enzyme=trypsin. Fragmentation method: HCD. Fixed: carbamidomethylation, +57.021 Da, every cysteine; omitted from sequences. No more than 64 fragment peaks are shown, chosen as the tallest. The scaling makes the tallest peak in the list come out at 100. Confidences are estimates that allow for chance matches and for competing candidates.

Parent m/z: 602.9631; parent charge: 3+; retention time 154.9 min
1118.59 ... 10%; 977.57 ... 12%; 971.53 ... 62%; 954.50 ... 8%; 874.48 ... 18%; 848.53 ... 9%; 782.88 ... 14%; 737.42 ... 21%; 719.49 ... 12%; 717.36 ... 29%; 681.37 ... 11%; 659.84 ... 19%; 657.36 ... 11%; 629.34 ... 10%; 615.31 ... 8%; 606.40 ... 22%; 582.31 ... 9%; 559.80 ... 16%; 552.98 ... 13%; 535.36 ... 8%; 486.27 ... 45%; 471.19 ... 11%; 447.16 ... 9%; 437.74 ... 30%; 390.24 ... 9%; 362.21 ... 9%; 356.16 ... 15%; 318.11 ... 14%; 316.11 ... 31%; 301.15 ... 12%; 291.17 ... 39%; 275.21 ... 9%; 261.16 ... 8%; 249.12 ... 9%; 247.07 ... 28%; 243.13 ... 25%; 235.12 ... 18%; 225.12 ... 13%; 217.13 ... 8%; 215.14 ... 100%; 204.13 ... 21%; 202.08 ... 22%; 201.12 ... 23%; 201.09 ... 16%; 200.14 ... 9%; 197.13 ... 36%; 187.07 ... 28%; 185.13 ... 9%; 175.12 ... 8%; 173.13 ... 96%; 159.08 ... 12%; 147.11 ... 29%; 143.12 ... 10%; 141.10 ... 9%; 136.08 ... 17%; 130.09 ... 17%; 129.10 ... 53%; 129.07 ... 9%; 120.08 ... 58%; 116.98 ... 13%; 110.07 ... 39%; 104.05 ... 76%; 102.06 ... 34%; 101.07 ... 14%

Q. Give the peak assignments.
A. 147.11 (y1) | 204.13 (y2) | 291.17 (y3) | 390.24 (y4) | 737.42 (y7) | 874.48 (y8) | 437.74 (y8^2) | 971.53 (y9) | 486.27 (y9^2) | 1118.59 (y10) | 559.80 (y10^2) | 659.84 (y12^2) | 717.36 (y13^2) | 782.88 (y14^2) | 243.13 (b2) | 129.10 (y1-18) | 130.09 (y1-17) | 225.12 (b2-18) | 356.16 (b3-18) | 471.19 (b4-18) | 102.06 (a1) | 215.14 (a2) | 159.08 (int DA-28) | 187.07 (int DA) | 201.09 (int AE) | 235.12 (int PH) | 247.07 (int MD) | 316.11 (int DAE) | 318.11 (int MDA) | 447.16 (int MDAE) | 582.31 (int PHSFL) | 681.37 (int PHSFLV) | 104.05 (immonium M) | 110.07 (immonium H) | 120.08 (immonium F)

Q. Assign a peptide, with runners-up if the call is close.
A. ELMDAEFPHSFLVSGK
ID confidence: 99%